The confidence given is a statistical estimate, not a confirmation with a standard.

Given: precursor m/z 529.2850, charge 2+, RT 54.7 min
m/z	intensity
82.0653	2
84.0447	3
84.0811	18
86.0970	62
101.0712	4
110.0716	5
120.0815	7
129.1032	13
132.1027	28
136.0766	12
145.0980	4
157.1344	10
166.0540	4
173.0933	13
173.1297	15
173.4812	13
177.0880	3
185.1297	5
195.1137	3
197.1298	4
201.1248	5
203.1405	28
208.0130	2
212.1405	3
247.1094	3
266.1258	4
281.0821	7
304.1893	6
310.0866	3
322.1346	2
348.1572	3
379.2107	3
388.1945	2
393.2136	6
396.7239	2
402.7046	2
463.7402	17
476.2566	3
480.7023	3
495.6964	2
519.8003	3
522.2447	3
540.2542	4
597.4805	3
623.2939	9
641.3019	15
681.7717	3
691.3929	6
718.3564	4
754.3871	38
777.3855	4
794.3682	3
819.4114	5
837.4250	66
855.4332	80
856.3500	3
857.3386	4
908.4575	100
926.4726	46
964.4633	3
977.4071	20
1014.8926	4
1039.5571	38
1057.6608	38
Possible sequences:
1. KM(+15.99)YTTLTAL (0.99)
PTMs: oxidation on M2; Molecular formula: C47H80N10O15S; Precursor mass error: +2.8 ppm; Intensity explained: 67%; Bond coverage: 5 of 8; Measured neutral mass: 1056.555 Da; Stretches of unproven order: K1-T4
Fragment annotation:
82.0653	2	?
84.0447	3	?
84.0811	18	imm K-NH3
86.0970	62	imm L/I
101.0712	4	?
110.0716	5	?
120.0815	7	?
129.1032	13	?
132.1027	28	y_1
136.0766	12	imm Y
145.0980	4	int(TA-CO)
157.1344	10	?
166.0540	4	?
173.0933	13	int(TA)
173.1297	15	?
173.4812	13	?
177.0880	3	?
185.1297	5	y_2-H2O
195.1137	3	?
197.1298	4	?
201.1248	5	?
203.1405	28	y_2
208.0130	2	?
212.1405	3	b_2-CH4SO
247.1094	3	?
266.1258	4	?
281.0821	7	?
304.1893	6	y_3
310.0866	3	?
322.1346	2	?
348.1572	3	?
379.2107	3	?
388.1945	2	?
393.2136	6	?
396.7239	2	?
402.7046	2	?
463.7402	17	b_8^2+
476.2566	3	b_4-CH4SO
480.7023	3	?
495.6964	2	?
519.8003	3	?
522.2447	3	b_4-H2O
540.2542	4	b_4
597.4805	3	?
623.2939	9	b_5-H2O
641.3019	15	b_5
681.7717	3	?
691.3929	6	?
718.3564	4	?
754.3871	38	b_6
777.3855	4	?
794.3682	3	?
819.4114	5	?
837.4250	66	b_7-H2O
855.4332	80	b_7
856.3500	3	?
857.3386	4	?
908.4575	100	b_8-H2O
926.4726	46	b_8
964.4633	3	?
977.4071	20	?
1014.8926	4	?
1039.5571	38	?
1057.6608	38	?

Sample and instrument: The sample comes from Homo sapiens. Experimental condition: run type: fraction series; strain: SK-N-MC expressing HLA-A*02:01; material: cells; health: Ewing sarcoma; treatment: untreated; extract: HLA class I peptides (bb7.2 immunoprecipitation); fraction: 3. The peptides were measured without protease digestion. Recorded on Orbitrap Fusion.